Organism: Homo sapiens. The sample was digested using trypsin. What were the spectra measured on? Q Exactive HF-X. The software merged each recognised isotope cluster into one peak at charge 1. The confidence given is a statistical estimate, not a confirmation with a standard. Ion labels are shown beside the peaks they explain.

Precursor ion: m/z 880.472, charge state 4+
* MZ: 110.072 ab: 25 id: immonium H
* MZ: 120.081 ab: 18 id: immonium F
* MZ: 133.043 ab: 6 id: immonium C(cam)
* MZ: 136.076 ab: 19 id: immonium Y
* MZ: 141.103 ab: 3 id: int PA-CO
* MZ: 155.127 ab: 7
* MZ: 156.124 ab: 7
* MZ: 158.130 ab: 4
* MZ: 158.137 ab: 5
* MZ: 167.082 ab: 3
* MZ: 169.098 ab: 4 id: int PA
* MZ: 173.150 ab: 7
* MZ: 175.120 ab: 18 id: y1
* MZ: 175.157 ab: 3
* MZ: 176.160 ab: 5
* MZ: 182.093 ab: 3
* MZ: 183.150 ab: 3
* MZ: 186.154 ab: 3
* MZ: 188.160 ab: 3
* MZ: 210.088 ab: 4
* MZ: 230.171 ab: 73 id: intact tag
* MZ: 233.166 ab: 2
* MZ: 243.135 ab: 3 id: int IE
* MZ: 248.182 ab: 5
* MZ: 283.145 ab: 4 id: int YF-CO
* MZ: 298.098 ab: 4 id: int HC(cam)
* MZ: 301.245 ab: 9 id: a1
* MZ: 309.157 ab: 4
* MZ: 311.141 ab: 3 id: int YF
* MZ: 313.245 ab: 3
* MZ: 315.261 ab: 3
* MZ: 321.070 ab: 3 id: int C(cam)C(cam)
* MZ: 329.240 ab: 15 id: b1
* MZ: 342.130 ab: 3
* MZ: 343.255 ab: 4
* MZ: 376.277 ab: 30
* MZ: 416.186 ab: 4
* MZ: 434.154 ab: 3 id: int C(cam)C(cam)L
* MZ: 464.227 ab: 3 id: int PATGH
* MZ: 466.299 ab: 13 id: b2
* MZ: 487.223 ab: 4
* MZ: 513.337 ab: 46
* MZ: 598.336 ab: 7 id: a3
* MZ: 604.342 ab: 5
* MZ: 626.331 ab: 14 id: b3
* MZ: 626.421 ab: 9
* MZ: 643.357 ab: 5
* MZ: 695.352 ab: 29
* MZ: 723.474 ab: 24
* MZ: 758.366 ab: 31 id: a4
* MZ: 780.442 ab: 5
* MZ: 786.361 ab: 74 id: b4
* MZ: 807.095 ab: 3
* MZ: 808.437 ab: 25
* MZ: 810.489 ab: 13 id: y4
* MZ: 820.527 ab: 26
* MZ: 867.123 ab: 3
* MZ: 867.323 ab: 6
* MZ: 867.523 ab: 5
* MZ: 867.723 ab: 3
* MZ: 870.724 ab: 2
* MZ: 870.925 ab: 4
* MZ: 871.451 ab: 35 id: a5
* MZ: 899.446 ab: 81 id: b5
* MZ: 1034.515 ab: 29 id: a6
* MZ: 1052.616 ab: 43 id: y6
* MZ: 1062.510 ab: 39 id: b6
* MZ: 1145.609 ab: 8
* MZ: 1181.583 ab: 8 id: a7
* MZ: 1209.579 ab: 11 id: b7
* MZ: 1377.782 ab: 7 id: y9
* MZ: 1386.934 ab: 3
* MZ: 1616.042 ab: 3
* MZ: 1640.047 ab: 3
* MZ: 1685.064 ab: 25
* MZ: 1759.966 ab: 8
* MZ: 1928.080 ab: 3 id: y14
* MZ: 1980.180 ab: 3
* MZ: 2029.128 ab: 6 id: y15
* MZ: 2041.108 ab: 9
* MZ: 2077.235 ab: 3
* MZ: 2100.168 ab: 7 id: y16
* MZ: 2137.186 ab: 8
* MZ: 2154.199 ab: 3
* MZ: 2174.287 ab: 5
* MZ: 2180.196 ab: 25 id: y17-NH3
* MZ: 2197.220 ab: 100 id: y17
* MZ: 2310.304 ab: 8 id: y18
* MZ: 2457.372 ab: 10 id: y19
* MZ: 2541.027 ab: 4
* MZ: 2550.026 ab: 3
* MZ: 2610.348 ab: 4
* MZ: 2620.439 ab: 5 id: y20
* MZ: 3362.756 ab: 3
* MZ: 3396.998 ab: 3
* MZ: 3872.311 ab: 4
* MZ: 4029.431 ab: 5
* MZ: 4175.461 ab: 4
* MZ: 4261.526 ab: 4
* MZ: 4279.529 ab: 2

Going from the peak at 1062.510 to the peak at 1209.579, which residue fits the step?
Observed 147.069, residue mass 147.068, matched to phenylalanine (F).

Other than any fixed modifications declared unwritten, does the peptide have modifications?
Yes, the peptide bears a TMT 6/10/11-plex tag on the N-terminus, carbamidomethylation on C3, carbamidomethylation on C4 and a TMT 6/10/11-plex tag on K24.

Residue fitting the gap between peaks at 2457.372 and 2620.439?
That is a gap of 163.067, so it matches tyrosine (Y) (residue mass 163.063).

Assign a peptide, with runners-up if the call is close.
{"(tmt)-VHC(cam)C(cam)LYFIPATGHSLRPLDIEFMK(tmt)R": 0.99}

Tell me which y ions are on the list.
y1, y4, y6, y9, y14, y15, y16, y17, y18, y19 and y20.